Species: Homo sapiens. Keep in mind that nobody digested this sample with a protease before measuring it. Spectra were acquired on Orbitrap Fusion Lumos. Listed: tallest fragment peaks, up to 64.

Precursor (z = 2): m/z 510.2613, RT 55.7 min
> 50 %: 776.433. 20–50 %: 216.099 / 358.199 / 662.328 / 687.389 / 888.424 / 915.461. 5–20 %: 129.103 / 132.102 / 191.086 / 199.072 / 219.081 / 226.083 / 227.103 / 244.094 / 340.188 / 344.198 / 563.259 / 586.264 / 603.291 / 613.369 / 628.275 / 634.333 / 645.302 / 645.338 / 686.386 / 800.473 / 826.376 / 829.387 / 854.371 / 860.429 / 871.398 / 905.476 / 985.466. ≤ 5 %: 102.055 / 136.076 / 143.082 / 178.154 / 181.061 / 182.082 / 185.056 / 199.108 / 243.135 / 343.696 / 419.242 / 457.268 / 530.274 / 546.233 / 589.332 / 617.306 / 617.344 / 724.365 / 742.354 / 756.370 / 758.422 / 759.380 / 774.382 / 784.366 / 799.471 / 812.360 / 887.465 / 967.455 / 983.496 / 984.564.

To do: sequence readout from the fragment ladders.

The precursor's neutral mass is 1018.508 Da, given m/z 510.2613 and charge 2+.

y ladder, starting at 19.018 for water plus a proton, read from the C-terminus:
y1 132.102: +113.084 = L/I
y3 358.199: +226.097 = possibly E + P (order not shown)
y4 457.268: +99.069 = V
y5 613.369: +156.101 = R
y6 776.433: +163.064 = Y
y7 905.476: +129.043 = E
The last y ion falls 114.04 short of MH+, which corresponds to N

b series (read from the N-terminus; start 1.007, a proton):
b2 244.094: +243.087 = possibly D + Q, or E + N, or G + W (order not shown)
b4 563.259: +319.165 = possibly R + Y (order not shown)
b5 662.328: +99.069 = V
b6 759.380: +97.052 = P
b7 888.424: +129.044 = E
The gap from the last b ion to the whole peptide (MH+, less water) is 113.08, which corresponds to L/I

NEYRVPEL matches; calculated mass 1018.508 Da. These steps cannot tell L from I.

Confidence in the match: 99%
Fragment assignments: 102.055 [imm(E)] | 132.102 [y1] | 136.076 [imm(Y)] | 199.108 [internal PE-CO] | 216.099 [a2] | 226.083 [b2-H2O] | 227.103 [internal PE] | 243.135 [y2-H2O] | 244.094 [b2] | 340.188 [y3-H2O] | 358.199 [y3] | 419.242 [internal YRV] | 457.268 [y4] | 546.233 [b4-NH3] | 563.259 [b4] | 613.369 [y5] | 634.333 [a5] | 645.302 [b5-NH3] | 662.328 [b5] | 742.354 [b6-NH3] | 758.422 [y6-H2O] | 759.380 [b6] | 776.433 [y6] | 860.429 [a7] | 871.398 [b7-NH3] | 887.465 [y7-H2O] | 888.424 [b7] | 905.476 [y7]